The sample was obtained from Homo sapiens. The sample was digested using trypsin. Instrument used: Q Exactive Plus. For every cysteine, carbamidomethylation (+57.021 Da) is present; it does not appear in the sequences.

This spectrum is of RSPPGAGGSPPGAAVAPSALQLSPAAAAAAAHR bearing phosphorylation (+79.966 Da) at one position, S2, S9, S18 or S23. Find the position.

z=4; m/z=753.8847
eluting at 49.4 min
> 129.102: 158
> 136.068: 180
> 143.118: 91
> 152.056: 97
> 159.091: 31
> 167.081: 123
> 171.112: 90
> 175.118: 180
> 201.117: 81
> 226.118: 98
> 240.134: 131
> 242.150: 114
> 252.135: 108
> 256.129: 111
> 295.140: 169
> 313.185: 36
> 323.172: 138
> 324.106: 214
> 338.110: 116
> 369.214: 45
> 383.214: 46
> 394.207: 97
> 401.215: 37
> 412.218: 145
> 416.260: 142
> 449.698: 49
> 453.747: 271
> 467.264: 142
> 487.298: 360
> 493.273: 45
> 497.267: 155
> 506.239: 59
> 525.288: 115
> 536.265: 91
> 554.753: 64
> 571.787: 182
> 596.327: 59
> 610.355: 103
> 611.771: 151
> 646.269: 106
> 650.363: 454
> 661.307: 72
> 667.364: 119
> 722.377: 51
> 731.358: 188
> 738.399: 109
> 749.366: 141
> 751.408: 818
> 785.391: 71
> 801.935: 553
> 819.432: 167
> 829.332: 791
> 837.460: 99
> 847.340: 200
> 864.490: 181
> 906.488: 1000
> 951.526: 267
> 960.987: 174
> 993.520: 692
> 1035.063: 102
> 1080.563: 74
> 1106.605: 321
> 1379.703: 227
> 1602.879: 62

It is on S2, making the peptide RS(ph)PPGAGGSPPGAAVAPSALQLSPAAAAAAAHR. With the modification on S2 there is a fit to b2 at 324.106 and b6 at 646.269; with it on S9 there is not. Placement on S2 fits b2 at 324.106, y17++ at 801.935 and b9 at 847.340; placement on S18 does not. Looking at y17++ at 801.935, y11 at 993.520 and y12 at 1106.605, the match is with S2, not with S23.

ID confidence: almost certain, 99%
Fragment ions:
175.118: y1
383.214: y3
525.288: y5
596.327: y6
667.364: y7
738.399: y8
906.488: y10
453.747: y10++
993.520: y11
497.267: y11++
1106.605: y12
1602.879: y17
801.935: y17++
837.460: y18++
1035.063: y23++
324.106: b2
646.269: b6
847.340: b9
749.366: b9-H3PO4
829.332: b9-H2O
536.265: b13-H3PO4++
571.787: b14-H3PO4++
611.771: b14-H2O++
661.307: b15-H2O++
143.118: internal AV-CO
171.112: internal AV
226.118: internal PGA
240.134: internal PAA
242.150: internal LQ
252.135: internal PPG
256.129: internal APS
313.185: internal ALQ
323.172: internal PPGA
369.214: internal PSAL
394.207: internal PPGAA
467.264: internal PGAAVA
493.273: internal PPGAAV
610.355: internal PSALQL